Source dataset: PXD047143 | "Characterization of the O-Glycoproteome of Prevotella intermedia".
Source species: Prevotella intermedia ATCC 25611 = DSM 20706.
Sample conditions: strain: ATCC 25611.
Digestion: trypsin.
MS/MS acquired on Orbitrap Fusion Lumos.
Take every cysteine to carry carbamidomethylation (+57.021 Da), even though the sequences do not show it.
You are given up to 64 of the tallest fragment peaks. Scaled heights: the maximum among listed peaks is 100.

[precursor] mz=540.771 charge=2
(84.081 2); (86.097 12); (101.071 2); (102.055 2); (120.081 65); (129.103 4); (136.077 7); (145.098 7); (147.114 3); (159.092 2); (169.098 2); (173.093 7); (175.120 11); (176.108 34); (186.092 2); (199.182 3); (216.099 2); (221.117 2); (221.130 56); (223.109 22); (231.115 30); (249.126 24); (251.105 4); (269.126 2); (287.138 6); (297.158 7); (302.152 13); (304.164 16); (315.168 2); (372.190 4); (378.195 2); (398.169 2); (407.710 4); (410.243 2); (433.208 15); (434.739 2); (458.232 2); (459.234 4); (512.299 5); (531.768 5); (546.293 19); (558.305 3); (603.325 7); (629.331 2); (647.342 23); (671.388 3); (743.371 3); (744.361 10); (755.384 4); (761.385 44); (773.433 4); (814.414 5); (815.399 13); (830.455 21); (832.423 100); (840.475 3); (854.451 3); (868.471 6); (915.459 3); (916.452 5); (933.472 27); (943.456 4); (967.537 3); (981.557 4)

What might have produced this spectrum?
1) FTANTIEER	confident, 99%

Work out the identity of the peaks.
L/I immonium at 86.097, E immonium at 102.055, F immonium at 120.081, internal-TA-CO at 145.098, internal-TA at 173.093, y1 at 175.120, internal-NT at 216.099, a2 at 221.130, b2-H2O at 231.115, b2 at 249.126, y2-NH3 at 287.138, b3-H2O at 302.152, y2 at 304.164, y5-H2O(2+) at 315.168, y6-H2O(2+) at 372.190, y7-H2O(2+) at 407.710, y3 at 433.208, y8-H2O(2+) at 458.232, p-H2O(2+) at 531.768, y4 at 546.293, y5-H2O at 629.331, y5 at 647.342, y6-H2O at 743.371, y6-NH3 at 744.361, y6 at 761.385, y7-H2O at 814.414, y7-NH3 at 815.399, y7 at 832.423, y8-H2O at 915.459, y8-NH3 at 916.452, y8 at 933.472

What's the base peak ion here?
The signal at m/z 832.423 corresponds to y7, namely the last 7 residues (ANTIEER), charge 1+.

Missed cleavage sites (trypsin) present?
Zero.

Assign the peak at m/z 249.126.
The peak at m/z 249.126 comes from b2, that is, the first 2 residues (FT), charge 1+.

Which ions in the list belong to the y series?
y1, y2, y3, y4, y5, y6, y7 and y8.